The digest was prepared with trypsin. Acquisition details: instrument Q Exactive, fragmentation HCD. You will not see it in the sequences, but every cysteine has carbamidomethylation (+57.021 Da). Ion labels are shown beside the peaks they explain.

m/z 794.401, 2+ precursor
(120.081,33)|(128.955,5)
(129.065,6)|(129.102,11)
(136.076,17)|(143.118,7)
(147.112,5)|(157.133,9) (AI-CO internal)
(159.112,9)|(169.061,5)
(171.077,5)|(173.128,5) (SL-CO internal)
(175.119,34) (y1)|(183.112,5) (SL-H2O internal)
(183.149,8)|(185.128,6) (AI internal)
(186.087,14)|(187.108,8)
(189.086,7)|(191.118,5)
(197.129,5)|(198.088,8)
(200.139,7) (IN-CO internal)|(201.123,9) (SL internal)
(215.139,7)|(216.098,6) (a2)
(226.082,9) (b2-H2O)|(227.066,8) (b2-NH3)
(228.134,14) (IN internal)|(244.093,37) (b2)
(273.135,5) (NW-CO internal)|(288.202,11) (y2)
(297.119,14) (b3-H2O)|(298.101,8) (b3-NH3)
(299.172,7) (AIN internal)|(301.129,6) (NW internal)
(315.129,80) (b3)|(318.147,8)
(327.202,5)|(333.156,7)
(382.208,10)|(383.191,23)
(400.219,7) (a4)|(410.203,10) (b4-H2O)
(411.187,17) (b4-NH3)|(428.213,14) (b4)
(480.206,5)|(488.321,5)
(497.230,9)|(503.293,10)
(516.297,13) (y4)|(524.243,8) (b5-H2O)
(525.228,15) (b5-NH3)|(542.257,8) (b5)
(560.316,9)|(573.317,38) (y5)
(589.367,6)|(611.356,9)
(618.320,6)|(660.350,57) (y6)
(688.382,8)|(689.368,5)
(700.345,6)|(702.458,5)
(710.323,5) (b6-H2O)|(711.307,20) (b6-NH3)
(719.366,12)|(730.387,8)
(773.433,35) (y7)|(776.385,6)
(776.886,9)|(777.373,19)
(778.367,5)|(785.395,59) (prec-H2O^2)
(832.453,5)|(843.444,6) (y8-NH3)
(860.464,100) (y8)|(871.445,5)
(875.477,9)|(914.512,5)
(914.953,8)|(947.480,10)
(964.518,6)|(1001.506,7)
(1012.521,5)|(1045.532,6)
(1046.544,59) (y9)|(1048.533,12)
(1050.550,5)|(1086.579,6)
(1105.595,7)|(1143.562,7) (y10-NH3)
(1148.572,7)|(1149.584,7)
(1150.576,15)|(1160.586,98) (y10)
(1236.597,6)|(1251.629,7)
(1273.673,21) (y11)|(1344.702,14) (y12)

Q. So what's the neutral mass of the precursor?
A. Multiplying (m/z − 1.00728) by 2 gives a neutral mass of 1586.787 Da.

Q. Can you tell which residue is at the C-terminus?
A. Arginine (R).

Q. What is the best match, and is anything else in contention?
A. QDAINWSLSGPMLR
Confidence in the match: 0.99

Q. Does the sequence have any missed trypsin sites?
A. No missed cleavages.

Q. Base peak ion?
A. Peak at m/z 860.464, assigned y8: the last 8 residues (SLSGPMLR), charge 1+.

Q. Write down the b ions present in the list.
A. b2, b3, b4 and b5.